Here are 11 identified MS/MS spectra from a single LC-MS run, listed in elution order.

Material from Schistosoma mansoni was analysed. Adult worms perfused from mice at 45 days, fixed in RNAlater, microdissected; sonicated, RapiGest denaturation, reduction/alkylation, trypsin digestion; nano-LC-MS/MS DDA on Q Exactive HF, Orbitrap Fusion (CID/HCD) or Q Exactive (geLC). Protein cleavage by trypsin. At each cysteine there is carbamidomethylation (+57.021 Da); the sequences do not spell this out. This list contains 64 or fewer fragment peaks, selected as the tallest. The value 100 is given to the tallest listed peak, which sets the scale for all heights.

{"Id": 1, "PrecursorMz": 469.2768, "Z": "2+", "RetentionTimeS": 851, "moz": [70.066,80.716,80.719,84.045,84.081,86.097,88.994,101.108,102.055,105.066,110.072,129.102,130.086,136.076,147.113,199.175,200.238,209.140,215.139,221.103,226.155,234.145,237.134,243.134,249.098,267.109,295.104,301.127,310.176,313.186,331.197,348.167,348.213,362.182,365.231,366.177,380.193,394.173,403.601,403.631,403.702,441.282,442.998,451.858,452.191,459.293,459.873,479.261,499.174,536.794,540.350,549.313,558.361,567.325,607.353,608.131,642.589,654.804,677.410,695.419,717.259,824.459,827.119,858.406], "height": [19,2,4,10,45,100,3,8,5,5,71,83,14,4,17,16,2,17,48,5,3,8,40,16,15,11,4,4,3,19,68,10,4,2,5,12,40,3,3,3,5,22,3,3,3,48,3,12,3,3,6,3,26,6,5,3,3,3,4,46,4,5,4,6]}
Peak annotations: 70.066 = imm P; 84.045 = imm E-H2O; 84.081 = imm K-NH3; 86.097 = imm L/I; 101.108 = imm K; 102.055 = imm E; 110.072 = imm H; 129.102 = y1-H2O; 130.086 = y1-NH3; 147.113 = y1; 209.140 = int HV-CO; 215.139 = a2; 226.155 = int KP; 234.145 = y2; 237.134 = int HV; 243.134 = b2; 249.098 = int EH-H2O; 267.109 = int EH; 313.186 = y3-H2O; 331.197 = y3; 348.167 = int EHV-H2O; 348.213 = y6++; 362.182 = b3-H2O; 365.231 = int HVK; 366.177 = int EHV; 380.193 = b3; 441.282 = y4-H2O; 459.293 = y4; 479.261 = b4; 540.350 = y5-H2O; 558.361 = y5; 607.353 = b5; 677.410 = y6-H2O; 695.419 = y6; 824.459 = y7
First choice: IEHVKPSK (very high)
Precursor error: -0.2 ppm
Bonds covered: 7 of 7

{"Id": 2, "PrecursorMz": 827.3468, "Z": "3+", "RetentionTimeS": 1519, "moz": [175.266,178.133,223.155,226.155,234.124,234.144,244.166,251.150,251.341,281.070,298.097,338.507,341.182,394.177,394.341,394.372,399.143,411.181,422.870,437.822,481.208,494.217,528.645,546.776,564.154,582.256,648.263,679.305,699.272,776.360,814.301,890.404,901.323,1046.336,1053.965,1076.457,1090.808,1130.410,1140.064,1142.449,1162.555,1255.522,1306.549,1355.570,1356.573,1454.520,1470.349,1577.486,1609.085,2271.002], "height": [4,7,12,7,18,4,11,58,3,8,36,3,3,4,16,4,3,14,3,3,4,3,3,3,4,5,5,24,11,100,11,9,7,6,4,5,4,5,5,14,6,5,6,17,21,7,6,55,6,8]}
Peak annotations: 223.155 = a2; 226.155 = int PK; 234.144 = y2; 251.150 = b2; 298.097 = int HC; 341.182 = int PKD; 394.177 = y3; 411.181 = b3; 481.208 = y4; 582.256 = y5; 679.305 = y6; 699.272 = b6; 776.360 = y7; 814.301 = b7; 890.404 = y8; 901.323 = b8; 1076.457 = y10
First choice: LHCCGADSPKDYGENPPTSCSK (very high)
Precursor error: -0.7 ppm
Bonds covered: 13 of 21

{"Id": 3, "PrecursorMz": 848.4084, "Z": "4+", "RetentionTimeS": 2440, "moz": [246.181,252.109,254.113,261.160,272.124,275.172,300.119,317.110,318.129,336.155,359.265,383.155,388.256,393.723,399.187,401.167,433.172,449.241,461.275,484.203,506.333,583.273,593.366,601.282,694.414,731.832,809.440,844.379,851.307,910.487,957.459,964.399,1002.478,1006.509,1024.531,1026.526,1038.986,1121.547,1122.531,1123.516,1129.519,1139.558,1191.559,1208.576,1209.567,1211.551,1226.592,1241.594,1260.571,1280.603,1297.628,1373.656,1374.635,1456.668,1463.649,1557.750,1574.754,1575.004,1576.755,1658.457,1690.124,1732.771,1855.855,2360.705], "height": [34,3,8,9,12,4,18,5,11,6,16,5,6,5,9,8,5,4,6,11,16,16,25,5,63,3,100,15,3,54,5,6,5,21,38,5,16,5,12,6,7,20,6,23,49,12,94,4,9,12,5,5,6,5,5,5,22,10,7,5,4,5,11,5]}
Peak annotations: 246.181 = y2; 252.109 = int NH; 261.160 = int FI; 272.124 = b3-H2O; 300.119 = int TSE-H2O; 317.110 = int SDN; 318.129 = int TSE; 336.155 = int TSF; 359.265 = y3; 401.167 = b4-H2O; 449.241 = int TSFI; 506.333 = y4; 593.366 = y5; 601.282 = b6-H2O; 694.414 = y6; 731.832 = b13++; 809.440 = y7; 910.487 = y8; 1024.531 = y9; 1038.986 = b19-NH3++; 1121.547 = y10-H2O; 1122.531 = y10-NH3; 1139.558 = y10; 1208.576 = y11-H2O; 1209.567 = y11-NH3; 1226.592 = y11; 1280.603 = y12-NH3; 1297.628 = y12; 1557.750 = b14-H2O
First choice: TTSETVLNNNHNHITTTNTASDNTDTSFIVK (high)
Precursor error: +2.2 ppm
Bonds covered: 12 of 30

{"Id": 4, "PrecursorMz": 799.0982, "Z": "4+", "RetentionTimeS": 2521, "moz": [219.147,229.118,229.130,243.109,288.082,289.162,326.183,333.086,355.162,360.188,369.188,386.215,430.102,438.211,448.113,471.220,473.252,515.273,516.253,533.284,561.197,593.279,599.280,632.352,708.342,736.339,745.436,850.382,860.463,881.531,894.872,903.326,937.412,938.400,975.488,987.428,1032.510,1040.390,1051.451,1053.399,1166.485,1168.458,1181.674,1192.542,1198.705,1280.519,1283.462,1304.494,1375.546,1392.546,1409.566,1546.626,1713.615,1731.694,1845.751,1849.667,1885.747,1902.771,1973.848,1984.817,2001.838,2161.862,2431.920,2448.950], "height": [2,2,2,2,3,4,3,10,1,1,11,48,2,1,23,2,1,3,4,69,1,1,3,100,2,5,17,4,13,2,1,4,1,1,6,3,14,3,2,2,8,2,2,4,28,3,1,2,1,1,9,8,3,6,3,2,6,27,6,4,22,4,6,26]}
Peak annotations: 229.118 = b2; 243.109 = int NQ; 288.082 = int GDD; 289.162 = y3; 333.086 = int CGD; 369.188 = y4-NH3; 386.215 = y4; 448.113 = int CGDD; 471.220 = b4; 516.253 = y5-NH3; 533.284 = y5; 599.280 = b5; 632.352 = y6; 708.342 = a6; 736.339 = b6; 745.436 = y7; 850.382 = b7; 860.463 = y8; 894.872 = b17++; 937.412 = b8; 975.488 = y9; 1032.510 = y10; 1051.451 = b9; 1166.485 = b10; 1192.542 = y11; 1280.519 = b11; 1392.546 = b12-NH3; 1409.566 = b12; 1546.626 = b13; 1731.694 = b16; 1845.751 = b18; 1885.747 = b19-NH3; 1902.771 = b19; 1973.848 = a20; 1984.817 = b20-NH3; 2001.838 = b20; 2161.862 = b21; 2431.920 = b24-NH3; 2448.950 = b24
First choice: DLNQQHNSNDNEHGGAGGGVCGDDIVFPGGR (very high)
Precursor error: -0.8 ppm
Bonds covered: 24 of 30

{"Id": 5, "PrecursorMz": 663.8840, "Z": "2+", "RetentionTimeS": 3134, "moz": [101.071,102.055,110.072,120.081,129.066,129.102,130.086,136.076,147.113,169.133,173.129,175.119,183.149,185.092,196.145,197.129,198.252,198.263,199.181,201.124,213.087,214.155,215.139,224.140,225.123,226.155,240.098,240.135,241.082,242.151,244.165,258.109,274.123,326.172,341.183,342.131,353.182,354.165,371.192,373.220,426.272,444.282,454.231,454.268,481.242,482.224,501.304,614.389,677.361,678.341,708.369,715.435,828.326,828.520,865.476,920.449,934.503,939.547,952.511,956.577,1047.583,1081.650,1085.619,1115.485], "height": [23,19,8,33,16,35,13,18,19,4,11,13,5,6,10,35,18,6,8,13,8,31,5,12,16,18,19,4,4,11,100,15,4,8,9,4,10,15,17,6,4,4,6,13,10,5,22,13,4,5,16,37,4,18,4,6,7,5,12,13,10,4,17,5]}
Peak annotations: 101.071 = a1; 102.055 = imm E; 129.102 = y1-H2O; 130.086 = y1-NH3; 147.113 = y1; 173.129 = int SI-CO; 197.129 = int IT-H2O; 201.124 = int SI; 214.155 = a2; 215.139 = int IT; 224.140 = b2-H2O; 225.123 = b2-NH3; 226.155 = y2-H2O; 240.098 = int EQ-H2O; 242.151 = b2; 244.165 = y2; 258.109 = int EQ; 353.182 = b3-H2O; 354.165 = b3-NH3; 371.192 = b3; 426.272 = y4-H2O; 444.282 = y4; 481.242 = b4-H2O; 482.224 = b4-NH3; 501.304 = y5; 614.389 = y6; 715.435 = y7; 828.520 = y8; 865.476 = b8-H2O; 939.547 = y9-NH3; 952.511 = b9-H2O; 956.577 = y9; 1085.619 = y10
First choice: QLEQITLGSIPK (very high)
Precursor error: -1.5 ppm
Bonds covered: 9 of 11

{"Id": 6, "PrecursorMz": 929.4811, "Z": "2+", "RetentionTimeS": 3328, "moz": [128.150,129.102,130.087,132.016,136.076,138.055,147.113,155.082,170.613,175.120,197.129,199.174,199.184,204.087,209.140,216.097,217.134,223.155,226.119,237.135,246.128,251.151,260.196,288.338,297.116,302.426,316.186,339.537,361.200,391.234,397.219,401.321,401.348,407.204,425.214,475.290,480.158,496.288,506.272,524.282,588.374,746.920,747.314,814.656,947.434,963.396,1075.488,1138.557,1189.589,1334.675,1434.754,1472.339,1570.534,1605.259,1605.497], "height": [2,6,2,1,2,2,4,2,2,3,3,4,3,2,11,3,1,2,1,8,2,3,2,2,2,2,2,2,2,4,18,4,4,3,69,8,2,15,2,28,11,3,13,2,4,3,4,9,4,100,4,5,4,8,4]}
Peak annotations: 129.102 = y1-H2O; 130.087 = y1-NH3; 147.113 = y1; 197.129 = int VP; 209.140 = int HV-CO; 216.097 = int SQ; 223.155 = int IH-CO; 237.135 = int HV; 251.151 = int IH; 260.196 = y2; 397.219 = a4; 407.204 = b4-H2O; 425.214 = b4; 475.290 = y4; 480.158 = int CGFD; 496.288 = a5; 506.272 = b5-H2O; 524.282 = b5; 588.374 = y5; 1138.557 = y10; 1334.675 = y12
First choice: SSIHVPVACGFDISQIK (high)
Precursor error: +1.2 ppm
Bonds covered: 7 of 16

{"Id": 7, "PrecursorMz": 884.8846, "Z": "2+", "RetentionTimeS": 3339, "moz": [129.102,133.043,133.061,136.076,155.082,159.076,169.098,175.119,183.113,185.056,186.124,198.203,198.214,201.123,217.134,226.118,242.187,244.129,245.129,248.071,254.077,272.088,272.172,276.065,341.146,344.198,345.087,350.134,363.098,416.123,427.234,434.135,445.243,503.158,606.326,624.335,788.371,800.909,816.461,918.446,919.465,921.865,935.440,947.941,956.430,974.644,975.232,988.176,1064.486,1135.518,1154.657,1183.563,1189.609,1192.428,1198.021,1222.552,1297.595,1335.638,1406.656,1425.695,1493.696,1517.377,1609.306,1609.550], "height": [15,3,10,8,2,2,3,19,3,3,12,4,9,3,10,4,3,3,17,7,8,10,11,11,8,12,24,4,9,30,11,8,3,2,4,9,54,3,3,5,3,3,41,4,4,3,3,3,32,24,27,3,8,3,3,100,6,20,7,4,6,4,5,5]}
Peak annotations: 133.043 = imm C(cam); 159.076 = int SA; 175.119 = y1; 183.113 = int IS-H2O; 201.123 = int IS; 217.134 = int FP-CO; 226.118 = int PQ; 245.129 = int FP; 248.071 = a2; 276.065 = b2; 345.087 = b3-H2O; 363.098 = b3; 416.123 = b4-H2O; 434.135 = b4; 788.371 = y6; 935.440 = y7; 1064.486 = y8; 1135.518 = y9; 1222.552 = y10; 1335.638 = y11; 1493.696 = y13
First choice: DCSAISAEFPQCLDR (very high)
Precursor error: -0.5 ppm
Bonds covered: 9 of 14

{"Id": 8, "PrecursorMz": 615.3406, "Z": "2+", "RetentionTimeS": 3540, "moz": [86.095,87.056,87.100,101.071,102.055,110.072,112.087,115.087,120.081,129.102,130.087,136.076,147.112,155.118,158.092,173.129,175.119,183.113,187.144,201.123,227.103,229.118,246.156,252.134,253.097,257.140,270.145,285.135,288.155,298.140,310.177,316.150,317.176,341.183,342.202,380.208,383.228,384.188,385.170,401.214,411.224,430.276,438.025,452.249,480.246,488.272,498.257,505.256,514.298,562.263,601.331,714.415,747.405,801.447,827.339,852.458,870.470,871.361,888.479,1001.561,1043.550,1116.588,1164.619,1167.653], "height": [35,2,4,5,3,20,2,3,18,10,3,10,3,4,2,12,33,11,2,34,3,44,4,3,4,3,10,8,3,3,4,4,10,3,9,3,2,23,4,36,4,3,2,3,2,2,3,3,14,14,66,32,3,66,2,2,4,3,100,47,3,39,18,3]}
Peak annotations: 86.095 = imm L/I; 102.055 = imm E; 112.087 = imm R-NH3; 158.092 = y1-NH3; 175.119 = y1; 201.123 = a2; 227.103 = int PE; 229.118 = b2; 270.145 = int LSS-H2O; 288.155 = int LSS; 298.140 = int DLS-H2O; 316.150 = int DLS; 342.202 = b3; 384.188 = y3-NH3; 401.214 = y3; 411.224 = b4-H2O; 498.257 = b5-H2O; 514.298 = y4; 601.331 = y5; 714.415 = y6; 801.447 = y7; 870.470 = y8-H2O; 888.479 = y8; 1001.561 = y9; 1116.588 = y10
First choice: IDLSSLSLPER (very high)
Precursor error: +0.3 ppm
Bonds covered: 9 of 10

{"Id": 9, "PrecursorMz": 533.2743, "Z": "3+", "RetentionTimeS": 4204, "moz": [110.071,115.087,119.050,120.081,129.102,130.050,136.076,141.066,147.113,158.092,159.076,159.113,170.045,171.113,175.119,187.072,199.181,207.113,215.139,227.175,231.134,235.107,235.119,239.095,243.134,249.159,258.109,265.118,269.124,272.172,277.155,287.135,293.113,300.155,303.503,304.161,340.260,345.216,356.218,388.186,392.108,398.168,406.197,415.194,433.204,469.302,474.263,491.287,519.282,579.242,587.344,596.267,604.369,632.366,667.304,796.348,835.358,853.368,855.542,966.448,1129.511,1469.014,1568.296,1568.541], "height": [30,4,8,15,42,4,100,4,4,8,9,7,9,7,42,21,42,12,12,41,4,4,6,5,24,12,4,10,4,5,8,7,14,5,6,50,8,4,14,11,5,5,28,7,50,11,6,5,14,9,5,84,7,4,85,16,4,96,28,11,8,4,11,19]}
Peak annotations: 136.076 = imm Y; 158.092 = y1-NH3; 159.076 = int GE-CO; 171.113 = int LG; 175.119 = y1; 187.072 = int GE; 199.181 = a2; 207.113 = int AY-CO; 215.139 = int LE-CO; 227.175 = b2; 235.107 = int AY; 243.134 = int LE; 249.159 = int YL-CO; 258.109 = int GEA; 265.118 = int EY-CO; 277.155 = int YL; 287.135 = y2-NH3; 293.113 = int EY; 300.155 = int LGE; 304.161 = y2; 340.260 = b3; 356.218 = int LLE; 388.186 = int LEY-H2O; 406.197 = int LEY; 415.194 = y3-H2O; 433.204 = y3; 469.302 = b4; 519.282 = int LLEY; 579.242 = y4-NH3; 596.267 = y4; 604.369 = a5; 632.366 = b5; 667.304 = y5; 796.348 = y6; 835.358 = y7-H2O; 853.368 = y7; 966.448 = y8; 1129.511 = y9
First choice: LLLEYLGEAYEER (very high)
Precursor error: -1.5 ppm
Bonds covered: 11 of 12

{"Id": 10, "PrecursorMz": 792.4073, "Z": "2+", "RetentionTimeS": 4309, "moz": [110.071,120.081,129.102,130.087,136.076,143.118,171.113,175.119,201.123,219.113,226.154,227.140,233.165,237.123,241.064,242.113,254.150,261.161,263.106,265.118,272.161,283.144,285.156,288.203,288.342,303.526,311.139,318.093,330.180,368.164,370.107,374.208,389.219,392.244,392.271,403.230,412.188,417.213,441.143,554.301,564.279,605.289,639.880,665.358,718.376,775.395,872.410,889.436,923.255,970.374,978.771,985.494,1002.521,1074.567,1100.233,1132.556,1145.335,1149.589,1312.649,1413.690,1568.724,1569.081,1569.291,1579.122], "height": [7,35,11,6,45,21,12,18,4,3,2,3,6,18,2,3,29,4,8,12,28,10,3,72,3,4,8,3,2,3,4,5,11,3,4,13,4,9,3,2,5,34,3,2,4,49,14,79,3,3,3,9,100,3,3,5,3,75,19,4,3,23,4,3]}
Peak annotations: 120.081 = imm F; 136.076 = imm Y; 143.118 = a2; 171.113 = b2; 175.119 = y1; 201.123 = int IS; 233.165 = int FL-CO; 237.123 = int TY-CO; 254.150 = b3-H2O; 261.161 = int FL; 265.118 = int TY; 272.161 = b3; 283.144 = int YF-CO; 285.156 = int LNG; 288.203 = y2; 311.139 = int YF; 318.093 = int SDD; 403.230 = y3; 412.188 = int TYF; 417.213 = b4-H2O; 564.279 = b5-H2O; 605.289 = y5; 718.376 = y6; 775.395 = y7; 872.410 = y8-NH3; 889.436 = y8; 985.494 = y9-NH3; 1002.521 = y9; 1132.556 = y10-NH3; 1149.589 = y10; 1312.649 = y11; 1413.690 = y12
First choice: GLTYFLNGISDDLR (very high)
Precursor error: +0.6 ppm
Bonds covered: 11 of 13

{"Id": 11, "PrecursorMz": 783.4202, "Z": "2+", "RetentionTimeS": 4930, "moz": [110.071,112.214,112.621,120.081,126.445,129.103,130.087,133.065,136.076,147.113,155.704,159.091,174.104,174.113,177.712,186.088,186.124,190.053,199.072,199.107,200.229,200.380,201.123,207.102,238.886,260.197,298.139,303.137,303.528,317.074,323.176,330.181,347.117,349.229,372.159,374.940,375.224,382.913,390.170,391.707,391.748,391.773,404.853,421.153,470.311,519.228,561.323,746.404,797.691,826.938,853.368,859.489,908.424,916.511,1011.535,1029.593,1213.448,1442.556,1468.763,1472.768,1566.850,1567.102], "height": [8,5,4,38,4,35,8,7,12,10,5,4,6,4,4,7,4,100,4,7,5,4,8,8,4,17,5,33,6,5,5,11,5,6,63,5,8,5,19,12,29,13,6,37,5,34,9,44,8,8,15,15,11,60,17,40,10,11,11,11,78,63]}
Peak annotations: 120.081 = imm F; 129.103 = y1-H2O; 130.087 = y1-NH3; 147.113 = y1; 186.088 = int GQ; 190.053 = b1; 201.123 = int LS; 260.197 = y2; 303.137 = b2; 372.159 = b3-H2O; 375.224 = y3; 390.170 = b3; 519.228 = b4-H2O; 561.323 = y5; 746.404 = y7; 859.489 = y8; 916.511 = y9; 1029.593 = y10
First choice: [Acetyl]-M[Oxidation]LSFLGLGQSVDIK (high)
Precursor error: +5.6 ppm
Bonds covered: 11 of 13